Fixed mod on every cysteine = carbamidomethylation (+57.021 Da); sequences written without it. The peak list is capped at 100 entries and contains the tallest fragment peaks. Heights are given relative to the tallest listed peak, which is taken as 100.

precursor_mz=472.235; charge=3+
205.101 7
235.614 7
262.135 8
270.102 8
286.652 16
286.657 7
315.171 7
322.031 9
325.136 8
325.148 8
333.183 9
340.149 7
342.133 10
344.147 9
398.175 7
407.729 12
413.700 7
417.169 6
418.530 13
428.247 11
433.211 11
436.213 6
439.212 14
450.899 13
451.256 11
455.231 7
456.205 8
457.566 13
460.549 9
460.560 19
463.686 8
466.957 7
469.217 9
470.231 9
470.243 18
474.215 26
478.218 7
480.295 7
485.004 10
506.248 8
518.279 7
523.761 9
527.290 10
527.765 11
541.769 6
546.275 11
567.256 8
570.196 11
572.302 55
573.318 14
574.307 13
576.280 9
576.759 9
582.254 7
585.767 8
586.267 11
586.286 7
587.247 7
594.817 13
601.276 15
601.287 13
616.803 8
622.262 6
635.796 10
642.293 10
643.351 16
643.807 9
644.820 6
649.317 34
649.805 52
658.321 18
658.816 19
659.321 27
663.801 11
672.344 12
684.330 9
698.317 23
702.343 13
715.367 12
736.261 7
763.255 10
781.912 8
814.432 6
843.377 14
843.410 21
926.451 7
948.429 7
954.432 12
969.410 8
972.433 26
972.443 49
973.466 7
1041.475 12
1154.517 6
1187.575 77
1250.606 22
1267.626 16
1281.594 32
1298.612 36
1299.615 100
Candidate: VQSKEELMHADK (0.99)
Chemical formula: C59H99N17O21S
Calculated monoisotopic mass: 1413.6922 Da
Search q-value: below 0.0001
Order not fixed by the main ion series: E6-L7, D11-K12
Fragment annotation: y2 (262.135); b5^2 (286.657); b3 (315.171); y3 (333.183); y7-NH3^2 (413.700); y4 (470.231); y8-NH3^2 (478.218); b9^2 (541.769); b5 (572.302); y10-NH3^2 (585.767); y10-NH3^2 isotope (586.267); y5 (601.276); y11-H2O^2 (649.317); y11-NH3^2 (649.805); y11^2 (658.321); b6-NH3 (684.330); b7 (814.432); y7 (843.410); y8-H2O (954.432); y8 (972.443); y10 (1187.575); b11-H2O (1250.606); y11-NH3 (1298.612)

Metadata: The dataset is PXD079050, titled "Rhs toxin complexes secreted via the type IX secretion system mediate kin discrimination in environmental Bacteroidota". Organism of origin: Chryseobacterium nematophagum. Recorded for this sample: material: culture supernatant (secreted proteins); genotype: wild type; time: overnight culture; extract: TCA precipitation. Digestion enzyme: trypsin. The mass spectrometer was timsTOF HT.